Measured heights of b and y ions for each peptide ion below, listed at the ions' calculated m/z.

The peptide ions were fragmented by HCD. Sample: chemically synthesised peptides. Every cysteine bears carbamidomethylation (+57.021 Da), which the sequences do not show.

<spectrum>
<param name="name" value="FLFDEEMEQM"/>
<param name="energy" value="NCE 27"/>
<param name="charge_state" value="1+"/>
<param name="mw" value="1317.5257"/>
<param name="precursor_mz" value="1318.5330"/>
<moz>781.340 912.381 1041.423 261.160 1169.482 523.255 538.200</moz>
<RelativeIntensity>100 100 78 70 42 42 38</RelativeIntensity>
<ion>"b6" "b7" "b8" "b2" "b9" "b4" "y4"</ion>
</spectrum>

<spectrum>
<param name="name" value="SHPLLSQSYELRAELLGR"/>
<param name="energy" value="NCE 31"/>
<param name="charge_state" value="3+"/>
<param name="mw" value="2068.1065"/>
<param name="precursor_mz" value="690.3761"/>
<moz>923.015 225.098 817.947 761.405 874.489 464.290 458.309 717.889 653.859 175.119 435.235 322.151 658.388 548.319 610.343 232.140 927.573 345.224 1142.548 587.351</moz>
<RelativeIntensity>100 42 10 9 6 2 2 1 1 1 1 1 1 1 1 1 1 1 1 1</RelativeIntensity>
<ion>"y16^2+" "b2" "y14^2+" "y13^2+" "y15^2+" "y8^2+" "y4" "y12^2+" "y11^2+" "y1" "b4" "b3" "y6" "b5" "y10^2+" "y2" "y8" "y3" "b10" "y5"</ion>
</spectrum>

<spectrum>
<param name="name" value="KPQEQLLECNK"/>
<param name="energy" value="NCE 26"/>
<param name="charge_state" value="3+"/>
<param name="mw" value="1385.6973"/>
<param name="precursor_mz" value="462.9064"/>
<moz>550.229 611.315 663.313 724.399 421.186 306.161 776.397 226.155 332.160 261.156 362.703 354.214 837.483 147.113 388.702</moz>
<RelativeIntensity>100 85 77 77 28 15 15 13 12 10 6 6 5 3 2</RelativeIntensity>
<ion>"y4" "b5" "y5" "b6" "y3" "b5^2+" "y6" "b2" "y5^2+" "y2" "b6^2+" "b3" "b7" "y1" "y6^2+"</ion>
</spectrum>

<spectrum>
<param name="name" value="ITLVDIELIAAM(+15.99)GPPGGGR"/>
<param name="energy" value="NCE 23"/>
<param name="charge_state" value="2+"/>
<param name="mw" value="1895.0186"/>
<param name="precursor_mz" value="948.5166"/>
<moz>886.420 540.289 597.310 815.383 999.504 897.529 744.346 1010.613 1081.650 1241.631 1356.744 784.445 1112.588 1152.688 1299.723 542.318 655.403 1469.742 443.236 427.292 1354.715 289.162 232.140 328.223 841.451 175.119 346.183 215.139 784.909 1453.797 1568.810 1664.893 891.975 1607.871</moz>
<RelativeIntensity>100 79 78 74 43 40 39 36 30 24 23 23 21 18 18 13 12 11 8 8 6 5 4 3 3 3 2 2 2 1 1 1 1 1</RelativeIntensity>
<ion>"y10" "y6" "y7" "y9" "y11" "b8" "y8" "b9" "b10" "y13" "b13" "b7" "y12" "b11" "b12" "b5" "b6" "y15" "y5" "b4" "y14" "y3" "y2" "b3" "y17^2+" "y1" "y4" "b2" "y16^2+" "b14" "y16" "b17" "y18^2+" "b16"</ion>
</spectrum>

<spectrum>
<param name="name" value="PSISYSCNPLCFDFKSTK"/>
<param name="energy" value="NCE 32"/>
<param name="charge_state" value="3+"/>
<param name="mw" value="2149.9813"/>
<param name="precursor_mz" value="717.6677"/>
<moz>1032.482 185.092 909.377 872.451 1242.619 147.113 335.193 610.356 725.383 621.813 548.271 385.208 463.287 635.304 802.366 248.160 1145.566 927.413 298.176 795.334 516.745 1027.472 983.956 883.897 758.850 305.682 363.195 1119.514 678.834</moz>
<RelativeIntensity>100 66 56 53 50 46 44 43 36 33 22 21 21 17 17 17 16 16 14 11 11 10 8 8 7 6 6 5 4</RelativeIntensity>
<ion>"y8" "b2" "b8" "y7" "y10" "y1" "y3" "y5" "y6" "y10^2+" "b5" "b4" "y4" "b6" "y13^2+" "y2" "y9" "y15^2+" "b3" "b7" "y8^2+" "y17^2+" "y16^2+" "y14^2+" "y12^2+" "y5^2+" "y6^2+" "b10" "y11^2+"</ion>
</spectrum>

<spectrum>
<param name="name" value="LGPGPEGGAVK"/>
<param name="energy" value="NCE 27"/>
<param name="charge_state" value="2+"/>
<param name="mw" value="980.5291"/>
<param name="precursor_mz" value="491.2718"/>
<moz>406.219 434.730 657.357 714.378 868.452 811.431 171.113 147.113 329.182 325.187 357.693 665.325 431.261 268.166 246.181 422.240</moz>
<RelativeIntensity>100 26 9 9 6 6 4 3 3 3 2 2 1 1 1 1</RelativeIntensity>
<ion>"y9^2+" "y10^2+" "y7" "y8" "y10" "y9" "b2" "y1" "y7^2+" "b4" "y8^2+" "b8" "y5" "b3" "y2" "b5"</ion>
</spectrum>

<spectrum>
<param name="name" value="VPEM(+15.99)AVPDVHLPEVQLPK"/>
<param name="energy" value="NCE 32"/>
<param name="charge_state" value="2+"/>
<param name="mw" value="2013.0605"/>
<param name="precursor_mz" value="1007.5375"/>
<moz>1371.763 544.244 810.472 244.166 643.312 1204.603 686.385 1159.683 326.171 829.416 197.128 923.556 357.250 147.113 1060.615 715.853 473.206 546.263 1091.519 765.387 958.003 485.308 855.392 584.377 1470.832 1770.909 1541.869 954.460 885.958 844.956 735.919 602.805 1657.825 1430.698 1817.947</moz>
<RelativeIntensity>100 76 62 58 48 19 19 17 16 16 12 12 11 11 11 9 9 8 8 8 7 7 7 6 6 6 5 5 5 5 4 4 4 3 3</RelativeIntensity>
<ion>"y12" "b5" "y7" "y2" "b6" "b11" "y12^2+" "y10" "b3" "b15^2+" "b2" "y8" "y3" "y1" "y9" "b13^2+" "b4" "b10^2+" "b10" "b14^2+" "y17^2+" "y4" "b8" "y5" "y13" "b16" "y14" "b9" "b16^2+" "y15^2+" "y13^2+" "b11^2+" "b15" "b13" "y16"</ion>
</spectrum>

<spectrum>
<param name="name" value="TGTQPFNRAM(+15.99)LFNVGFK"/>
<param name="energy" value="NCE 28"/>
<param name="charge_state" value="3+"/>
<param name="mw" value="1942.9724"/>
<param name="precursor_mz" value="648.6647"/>
<moz>778.906 842.935 159.076 730.379 388.183 893.459 260.124 656.845 351.203 921.970 147.113 711.382 599.824 824.466 294.181 564.314 450.271 1042.539 971.502 485.235 486.255 451.728</moz>
<RelativeIntensity>100 7 6 5 4 4 4 3 2 2 2 2 1 1 1 1 1 1 1 1 1 1</RelativeIntensity>
<ion>"y13^2+" "y14^2+" "b2" "y12^2+" "b4" "y15^2+" "b3" "y11^2+" "y3" "y16^2+" "y1" "y6" "y10^2+" "y7" "y2" "y5" "y4" "y9" "y8" "b5" "y8^2+" "b8^2+"</ion>
</spectrum>

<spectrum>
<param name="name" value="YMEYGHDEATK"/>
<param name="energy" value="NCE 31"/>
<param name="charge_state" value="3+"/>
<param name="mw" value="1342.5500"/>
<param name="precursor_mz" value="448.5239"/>
<moz>448.240 590.751 460.709 525.230 147.113 757.348 920.411 563.267 350.667 248.160 391.152 700.326</moz>
<RelativeIntensity>100 68 52 36 36 35 34 28 26 18 16 14</RelativeIntensity>
<ion>"y4" "y10^2+" "y8^2+" "y9^2+" "y1" "y7" "y8" "y5" "y6^2+" "y2" "b6^2+" "y6"</ion>
</spectrum>

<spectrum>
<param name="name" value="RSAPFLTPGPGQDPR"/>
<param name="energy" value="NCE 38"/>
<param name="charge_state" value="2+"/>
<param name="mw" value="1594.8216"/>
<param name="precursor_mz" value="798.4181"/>
<moz>272.172 1324.664 175.119 1281.659 773.430 1209.637 315.178 823.406 927.505 1081.579 672.383 559.299 244.140 924.453 1037.537 1439.728</moz>
<RelativeIntensity>100 34 17 3 3 2 2 1 1 1 1 1 1 1 1 1</RelativeIntensity>
<ion>"y2" "b13" "y1" "y12" "b7" "b12" "b3" "y8" "b9" "b11" "b6" "b5" "b2" "y9" "y10" "y14"</ion>
</spectrum>

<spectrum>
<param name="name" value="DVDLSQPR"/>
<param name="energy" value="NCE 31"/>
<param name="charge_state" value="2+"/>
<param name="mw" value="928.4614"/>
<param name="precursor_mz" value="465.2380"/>
<moz>715.373 487.262 600.346 215.103 330.130 272.172 400.230 175.119 443.214 530.246 300.677 814.442</moz>
<RelativeIntensity>100 46 34 28 22 14 7 4 1 1 1 1</RelativeIntensity>
<ion>"y6" "y4" "y5" "b2" "b3" "y2" "y3" "y1" "b4" "b5" "y5^2+" "y7"</ion>
</spectrum>

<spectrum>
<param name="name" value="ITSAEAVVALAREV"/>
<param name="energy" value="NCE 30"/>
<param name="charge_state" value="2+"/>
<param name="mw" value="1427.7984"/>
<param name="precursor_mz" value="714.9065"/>
<moz>757.457 658.388 927.562 856.525 1214.674 215.139 1056.605 587.351 474.267 1127.642 403.230 573.288 672.356 1315.722 502.251 373.208 1182.684 842.462 302.171 118.086</moz>
<RelativeIntensity>100 65 55 53 49 31 31 30 25 15 13 12 10 8 7 7 4 4 4 3</RelativeIntensity>
<ion>"y7" "y6" "y9" "y8" "y12" "b2" "y10" "y5" "y4" "y11" "y3" "b6" "b7" "y13" "b5" "b4" "b12" "b9" "b3" "y1"</ion>
</spectrum>

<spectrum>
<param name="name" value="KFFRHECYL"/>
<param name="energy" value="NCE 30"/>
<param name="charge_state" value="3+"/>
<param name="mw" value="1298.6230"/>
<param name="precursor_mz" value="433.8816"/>
<moz>503.240 584.771 132.102 423.224 295.165 358.703 586.271 845.442 716.399 579.340 276.171 1005.472 512.737</moz>
<RelativeIntensity>100 43 32 17 8 8 3 3 2 2 1 1 1</RelativeIntensity>
<ion>"b7^2+" "b8^2+" "y1" "b6^2+" "y2" "b5^2+" "y8^2+" "b6" "b5" "b4" "b2" "b7" "y7^2+"</ion>
</spectrum>

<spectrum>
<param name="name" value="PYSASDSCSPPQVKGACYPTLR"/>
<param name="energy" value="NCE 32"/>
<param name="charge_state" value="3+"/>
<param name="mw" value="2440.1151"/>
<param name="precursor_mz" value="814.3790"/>
<moz>743.895 937.456 261.123 1091.007 1065.551 348.155 1011.972 787.411 910.943 175.119 1389.731 1486.783 695.369 1047.491 486.303 968.456 1164.619 809.397 533.279 621.251 649.367 880.435 867.427 419.193 955.346 1292.678 1573.816 506.225 288.203 325.187 582.813 389.251</moz>
<RelativeIntensity>100 55 40 37 34 24 20 19 19 18 17 16 16 15 14 12 12 11 8 8 7 6 6 6 5 3 3 2 2 2 2 2</RelativeIntensity>
<ion>"y13^2+" "y8" "b2" "y20^2+" "y9" "b3" "y18^2+" "y14^2+" "y16^2+" "y1" "y12" "y13" "y12^2+" "y19^2+" "y4" "y17^2+" "y10" "y6" "y9^2+" "b6" "y5" "y7" "y15^2+" "b4" "b9" "y11" "y14" "b5" "y2" "y5^2+" "y10^2+" "y3"</ion>
</spectrum>